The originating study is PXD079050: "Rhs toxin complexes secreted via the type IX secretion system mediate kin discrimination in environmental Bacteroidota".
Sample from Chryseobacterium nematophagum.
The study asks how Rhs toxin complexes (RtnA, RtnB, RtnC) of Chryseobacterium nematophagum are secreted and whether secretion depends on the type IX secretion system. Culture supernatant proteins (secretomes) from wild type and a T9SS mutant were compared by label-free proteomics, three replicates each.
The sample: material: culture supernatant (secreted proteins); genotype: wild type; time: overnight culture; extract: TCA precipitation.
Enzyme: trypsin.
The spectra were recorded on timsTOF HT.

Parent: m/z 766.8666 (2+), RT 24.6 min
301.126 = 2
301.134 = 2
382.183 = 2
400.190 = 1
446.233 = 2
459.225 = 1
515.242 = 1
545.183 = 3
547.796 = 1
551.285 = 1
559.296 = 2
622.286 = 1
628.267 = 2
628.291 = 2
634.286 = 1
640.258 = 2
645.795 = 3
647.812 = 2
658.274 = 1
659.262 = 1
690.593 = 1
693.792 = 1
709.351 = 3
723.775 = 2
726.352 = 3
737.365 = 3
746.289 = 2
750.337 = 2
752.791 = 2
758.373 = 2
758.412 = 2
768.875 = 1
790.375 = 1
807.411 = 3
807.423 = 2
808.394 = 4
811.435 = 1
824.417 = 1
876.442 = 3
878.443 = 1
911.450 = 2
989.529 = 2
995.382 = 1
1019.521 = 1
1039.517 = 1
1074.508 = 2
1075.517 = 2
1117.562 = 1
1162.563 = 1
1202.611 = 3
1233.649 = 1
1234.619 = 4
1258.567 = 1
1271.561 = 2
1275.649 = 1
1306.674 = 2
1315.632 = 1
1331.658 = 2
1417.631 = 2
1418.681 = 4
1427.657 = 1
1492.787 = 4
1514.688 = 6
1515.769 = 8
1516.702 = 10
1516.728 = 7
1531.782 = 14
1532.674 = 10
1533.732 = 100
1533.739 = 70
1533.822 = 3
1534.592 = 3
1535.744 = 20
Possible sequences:
- NSEKYSVSSFQEK [0.90]
Chemical formula: C66H101N17O25
Calculated mass: 1531.7155 Da
Mass error: +2.1 ppm
Matched intensity: 7%
Cleavages seen: 8 of 12
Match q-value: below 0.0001
Species: Chryseobacterium nematophagum
Neutral mass: 1531.719 Da
Order taken from the database: F10-K13
Fragment matches: {"b4": 459.225, "y4": 551.285, "b5": 622.286, "b7-H2O": 790.375, "b7": 808.394, "y7": 824.417, "y8": 911.450, "y9": 1074.508, "y9 isotope": 1075.517, "y10": 1202.611, "y11": 1331.658, "y12": 1418.681}
Likely also present: DADDQIEESDRIK/2 at m/z 767.37, with b5 545.183, b6 658.274, y7 876.442, y8 989.529